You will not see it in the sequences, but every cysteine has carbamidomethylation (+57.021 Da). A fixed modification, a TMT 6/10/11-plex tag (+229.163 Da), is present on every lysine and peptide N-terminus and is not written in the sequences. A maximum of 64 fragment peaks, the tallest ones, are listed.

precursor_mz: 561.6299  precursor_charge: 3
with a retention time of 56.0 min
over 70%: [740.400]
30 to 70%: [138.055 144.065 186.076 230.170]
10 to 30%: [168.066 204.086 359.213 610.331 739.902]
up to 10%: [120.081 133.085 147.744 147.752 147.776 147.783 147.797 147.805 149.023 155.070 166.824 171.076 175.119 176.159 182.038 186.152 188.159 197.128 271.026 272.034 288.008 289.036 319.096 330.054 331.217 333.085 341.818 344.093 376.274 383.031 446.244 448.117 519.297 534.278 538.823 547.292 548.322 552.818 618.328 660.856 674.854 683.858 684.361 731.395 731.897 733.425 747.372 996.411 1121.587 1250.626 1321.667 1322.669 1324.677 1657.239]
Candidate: ESTAEKDEL and O-linked sugar of composition HexNAc1 (+203.079 Da), position not fixed by the fragments
P(correct): 90%
Measured neutral mass: 1681.868 Da
Matched peaks: Y0++ = 740.400, HexNAc fragment = 138.055, HexNAc fragment = 144.065, HexNAc-H2O = 186.076, tag ion = 230.170, HexNAc = 204.086, b7++ = 610.331, b1 = 359.213, HexNAc-2H2O = 168.066, b8++ = 674.854, a1 = 331.217, b2 = 446.244, b6++ = 552.818, y8 = 1121.587, b3 = 547.292, b5 = 747.372, b4 = 618.328, a3 = 519.297, y4 = 733.425

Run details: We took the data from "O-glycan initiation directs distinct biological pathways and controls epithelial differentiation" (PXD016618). The specimen is from Homo sapiens. The study asks which biological pathways depend on each of the three main O-glycan initiating enzymes (GalNAc-T1, T2, T3) in keratinocytes. Isogenic HaCaT knockout lines were compared with wild type using transcriptomics, phosphoproteomics and differential O-glycoproteomics. These runs are high pH fractions of one TMT10plex-labelled mix of wild type and knockout clones, enriched for O-glycopeptides by Jacalin lectin. The sample: run type: fraction series; strain: HaCaT; material: keratinocyte cell line; extract: Jacalin lectin enriched desialylated O-glycopeptides; method: TMT10plex, Orbitrap Fusion, HCD/ETD; mixed conditions: wild type, GALNT1 knockout, GALNT2 knockout, GALNT3 knockout (three clones each); fraction: high pH wash. Digestion protease: trypsin.